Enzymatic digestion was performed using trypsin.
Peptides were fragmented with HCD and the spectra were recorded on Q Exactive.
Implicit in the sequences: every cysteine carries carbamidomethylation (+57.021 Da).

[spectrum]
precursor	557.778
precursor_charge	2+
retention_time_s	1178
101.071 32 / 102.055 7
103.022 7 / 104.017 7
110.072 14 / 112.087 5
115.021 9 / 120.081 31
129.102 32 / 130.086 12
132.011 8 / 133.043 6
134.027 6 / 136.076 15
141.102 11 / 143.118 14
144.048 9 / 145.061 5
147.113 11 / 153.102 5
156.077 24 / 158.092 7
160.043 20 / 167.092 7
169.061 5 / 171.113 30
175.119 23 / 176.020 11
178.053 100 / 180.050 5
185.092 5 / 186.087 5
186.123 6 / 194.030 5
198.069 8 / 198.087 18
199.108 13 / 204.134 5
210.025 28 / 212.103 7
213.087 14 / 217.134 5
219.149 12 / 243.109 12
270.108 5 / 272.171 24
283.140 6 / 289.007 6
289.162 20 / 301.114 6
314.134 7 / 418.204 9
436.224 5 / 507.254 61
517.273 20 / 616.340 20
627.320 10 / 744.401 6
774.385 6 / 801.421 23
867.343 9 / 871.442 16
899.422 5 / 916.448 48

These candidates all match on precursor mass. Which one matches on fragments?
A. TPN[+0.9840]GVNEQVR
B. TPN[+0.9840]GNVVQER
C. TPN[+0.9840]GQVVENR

C, which is TPN[+0.9840]GQVVENR. Matched b and y ions per candidate: 7 for A, 7 for B and 11 for C.

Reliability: very high, 99%
Interpreted peaks:
101.071: immonium Q
102.055: immonium E
112.087: immonium R-17
158.092: y1-17
171.113: a2
175.119: y1
199.108: b2
270.108: int. PN[+0.9840]G
289.162: y2
301.114: int. N[+0.9840]GQ
314.134: b3
418.204: y3
507.254: y9^2
517.273: y4
616.340: y5
744.401: y6
801.421: y7
899.422: y8-17
916.448: y8